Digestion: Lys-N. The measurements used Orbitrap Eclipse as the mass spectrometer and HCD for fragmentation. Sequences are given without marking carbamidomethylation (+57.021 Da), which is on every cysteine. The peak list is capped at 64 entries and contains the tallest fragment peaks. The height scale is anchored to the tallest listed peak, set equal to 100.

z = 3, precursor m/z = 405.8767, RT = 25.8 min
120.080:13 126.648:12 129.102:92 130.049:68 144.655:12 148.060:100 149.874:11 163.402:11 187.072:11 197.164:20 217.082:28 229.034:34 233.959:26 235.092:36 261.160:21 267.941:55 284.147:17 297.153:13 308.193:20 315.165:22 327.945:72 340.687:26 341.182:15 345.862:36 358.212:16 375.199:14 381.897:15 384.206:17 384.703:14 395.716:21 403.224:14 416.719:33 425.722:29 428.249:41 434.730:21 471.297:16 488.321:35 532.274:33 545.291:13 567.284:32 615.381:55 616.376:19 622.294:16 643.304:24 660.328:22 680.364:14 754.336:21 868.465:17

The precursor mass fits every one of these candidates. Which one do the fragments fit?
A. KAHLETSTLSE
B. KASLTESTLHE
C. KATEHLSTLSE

C
Series b and y, matched ions: 7 for A, 1 for B and 9 for C.

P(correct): 0.99
Matched peaks: y1-H2O+ 130.049; y1+ 148.060; y2-H2O+ 217.082; y2+ 235.092; b5++ 284.147; b6++ 340.687; b7-H2O++ 375.199; b7++ 384.206; y7-H2O++ 384.703; b8-H2O++ 425.722; b8++ 434.730; b5+ 567.284; b6+ 680.364; b8+ 868.465